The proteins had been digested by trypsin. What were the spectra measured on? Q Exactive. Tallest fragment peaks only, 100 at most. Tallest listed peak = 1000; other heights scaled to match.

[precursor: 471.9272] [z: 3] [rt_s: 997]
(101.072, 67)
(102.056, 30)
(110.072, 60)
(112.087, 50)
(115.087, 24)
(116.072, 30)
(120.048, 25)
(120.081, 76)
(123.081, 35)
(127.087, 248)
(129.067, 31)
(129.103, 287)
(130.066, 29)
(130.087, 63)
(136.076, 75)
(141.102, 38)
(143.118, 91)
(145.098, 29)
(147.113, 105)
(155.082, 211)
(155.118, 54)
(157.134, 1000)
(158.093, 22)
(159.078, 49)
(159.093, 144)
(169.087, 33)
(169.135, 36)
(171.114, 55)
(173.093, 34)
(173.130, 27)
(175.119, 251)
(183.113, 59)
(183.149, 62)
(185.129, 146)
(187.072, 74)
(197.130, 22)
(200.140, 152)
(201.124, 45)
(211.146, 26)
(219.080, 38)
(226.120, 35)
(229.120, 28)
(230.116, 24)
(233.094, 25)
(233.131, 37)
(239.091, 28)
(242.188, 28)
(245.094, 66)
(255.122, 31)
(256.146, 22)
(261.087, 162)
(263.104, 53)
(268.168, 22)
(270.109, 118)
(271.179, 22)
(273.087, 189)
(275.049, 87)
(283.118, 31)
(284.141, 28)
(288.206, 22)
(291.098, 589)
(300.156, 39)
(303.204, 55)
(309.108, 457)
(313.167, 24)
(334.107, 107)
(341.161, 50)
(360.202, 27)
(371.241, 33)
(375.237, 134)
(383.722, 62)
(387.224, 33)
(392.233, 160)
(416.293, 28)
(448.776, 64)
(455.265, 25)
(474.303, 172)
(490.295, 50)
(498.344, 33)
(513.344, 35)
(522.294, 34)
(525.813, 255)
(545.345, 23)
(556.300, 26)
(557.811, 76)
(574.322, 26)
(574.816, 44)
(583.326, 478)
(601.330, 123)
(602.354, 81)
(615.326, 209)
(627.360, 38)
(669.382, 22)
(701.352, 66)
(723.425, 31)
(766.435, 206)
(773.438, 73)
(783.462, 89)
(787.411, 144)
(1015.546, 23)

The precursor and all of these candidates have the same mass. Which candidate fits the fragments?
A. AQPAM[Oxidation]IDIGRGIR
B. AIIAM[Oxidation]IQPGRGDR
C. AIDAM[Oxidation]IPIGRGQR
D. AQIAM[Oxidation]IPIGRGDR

C

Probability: 0.99
Fragment annotation: immonium Q = 101.072 | immonium R-NH3 = 112.087 | a2 = 157.134 | y1-NH3 = 158.093 | y1 = 175.119 | b2 = 185.129 | int. PIG = 268.168 | b3 = 300.156 | int. DAM[Oxidation] = 334.107 | y3 = 360.202 | y7-NH3++ = 383.722 | y7++ = 392.233 | y8++ = 448.776 | y9-CH4SO++ = 490.295 | y9++ = 522.294 | y10-CH4SO++ = 525.813 | b11++ = 556.300 | y10++ = 557.811 | y11-CH4SO++ = 583.326 | y11++ = 615.326 | y6-NH3 = 669.382 | y7-NH3 = 766.435 | y7 = 783.462